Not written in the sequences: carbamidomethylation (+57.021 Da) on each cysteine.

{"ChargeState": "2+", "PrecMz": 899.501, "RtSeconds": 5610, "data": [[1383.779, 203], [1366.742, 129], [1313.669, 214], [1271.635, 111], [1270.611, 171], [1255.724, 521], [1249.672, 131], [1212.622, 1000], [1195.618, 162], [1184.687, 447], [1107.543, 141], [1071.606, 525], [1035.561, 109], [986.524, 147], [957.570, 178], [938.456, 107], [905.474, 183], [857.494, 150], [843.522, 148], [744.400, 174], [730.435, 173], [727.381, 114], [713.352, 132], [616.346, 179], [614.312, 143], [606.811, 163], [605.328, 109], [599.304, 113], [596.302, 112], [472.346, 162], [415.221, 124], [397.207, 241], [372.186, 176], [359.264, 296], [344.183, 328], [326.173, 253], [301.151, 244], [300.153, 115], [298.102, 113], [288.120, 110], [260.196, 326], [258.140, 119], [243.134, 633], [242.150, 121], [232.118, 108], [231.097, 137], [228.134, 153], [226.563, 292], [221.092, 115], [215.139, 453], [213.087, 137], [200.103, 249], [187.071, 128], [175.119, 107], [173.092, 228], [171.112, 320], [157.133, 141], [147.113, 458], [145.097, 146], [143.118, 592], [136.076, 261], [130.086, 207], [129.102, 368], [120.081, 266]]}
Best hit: IETAQALNNLEEIVIK
Probability: 0.99
Molecular formula: C79H136N20O27 | Backbone bonds with an ion: 13 of 15 | Source protein: Pyruvate kinase (Ferpe_1273, H9UCW0) | Position in protein: 215-230
Interpreted peaks: y1 = 147.113 | y2 = 260.196 | y3 = 359.264 | y4 = 472.346 | y6 = 730.435 | y7 = 843.522 | y8 = 957.570 | y9 = 1071.606 | y10 = 1184.687 | y11 = 1255.724 | y12 = 1383.779 | b2 = 243.134 | b3 = 344.183 | b4 = 415.221 | b6 = 614.312 | y1-H2O = 129.102 | y1-NH3 = 130.086 | y12-NH3 = 1366.742 | b3-H2O = 326.173 | b4-H2O = 397.207 | b6-H2O = 596.302 | b9-NH3 = 938.456 | a2 = 215.139 | TA-CO internal = 145.097 | TA internal = 173.092 | AQ internal = 200.103 | ET-H2O internal = 213.087 | LN internal = 228.134 | ET internal = 231.097 | TAQ internal = 301.151 | TAQA internal = 372.186

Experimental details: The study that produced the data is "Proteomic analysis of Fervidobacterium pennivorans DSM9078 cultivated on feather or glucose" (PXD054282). The specimen is from Fervidobacterium pennivorans DSM 9078. Recorded for this sample: strain: DSM 9078; genome: CP003260. The protein sample was treated with trypsin for digestion. Acquisition instrument: Orbitrap Exploris 480.